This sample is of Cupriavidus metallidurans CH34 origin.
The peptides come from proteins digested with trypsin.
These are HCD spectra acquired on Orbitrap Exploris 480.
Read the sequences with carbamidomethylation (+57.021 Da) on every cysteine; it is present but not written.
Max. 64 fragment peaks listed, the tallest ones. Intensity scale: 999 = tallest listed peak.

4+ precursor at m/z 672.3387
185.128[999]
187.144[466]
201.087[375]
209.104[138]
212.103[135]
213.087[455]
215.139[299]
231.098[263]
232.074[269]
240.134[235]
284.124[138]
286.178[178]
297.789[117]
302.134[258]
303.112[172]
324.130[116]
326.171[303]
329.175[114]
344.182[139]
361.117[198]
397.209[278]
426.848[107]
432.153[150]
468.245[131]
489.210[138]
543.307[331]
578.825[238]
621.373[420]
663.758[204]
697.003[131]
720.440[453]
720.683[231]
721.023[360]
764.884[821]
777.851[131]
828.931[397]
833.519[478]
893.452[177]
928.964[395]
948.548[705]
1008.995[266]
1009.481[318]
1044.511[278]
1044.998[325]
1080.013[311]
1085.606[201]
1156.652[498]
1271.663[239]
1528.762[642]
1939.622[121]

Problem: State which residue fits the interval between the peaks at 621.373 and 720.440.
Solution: A difference of 99.067 is observed; it matches valine (V), residue mass 99.068.

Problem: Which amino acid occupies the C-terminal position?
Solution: The residue is arginine (R).

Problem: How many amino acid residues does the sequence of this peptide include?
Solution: 24 residues long.

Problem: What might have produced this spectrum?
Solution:
* LAETLAACAEKPCN(+0.98)AHDIVSVIFR - 0.98

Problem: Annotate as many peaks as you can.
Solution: {"b2": 185.128, "int. TL-CO": 187.144, "int. AE": 201.087, "int. AH": 209.104, "int. ET-H2O": 213.087, "int. TL": 215.139, "int. ET": 231.098, "int. AC": 232.074, "int. AET-H2O": 284.124, "a3": 286.178, "int. AET": 302.134, "int. AAC": 303.112, "int. N(+0.98)AH": 324.130, "int. ETL-H2O": 326.171, "int. ETL": 344.182, "int. CAE": 361.117, "b4-H2O": 397.209, "int. ACAE": 432.153, "int. CAEK": 489.210, "y9++": 543.307, "y10++": 578.825, "y5": 621.373, "y6": 720.440, "y13++": 764.884, "y14++": 828.931, "y7": 833.519, "y15++": 893.452, "y16++": 928.964, "y8": 948.548, "y17++": 1008.995, "y18++": 1044.511, "y19++": 1080.013, "y9": 1085.606, "y10": 1156.652, "y11": 1271.663, "y13": 1528.762}

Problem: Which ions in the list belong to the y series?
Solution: y5, y6, y7, y8, y9, y10, y11, y13, y14, y15, y16, y17, y18 and y19.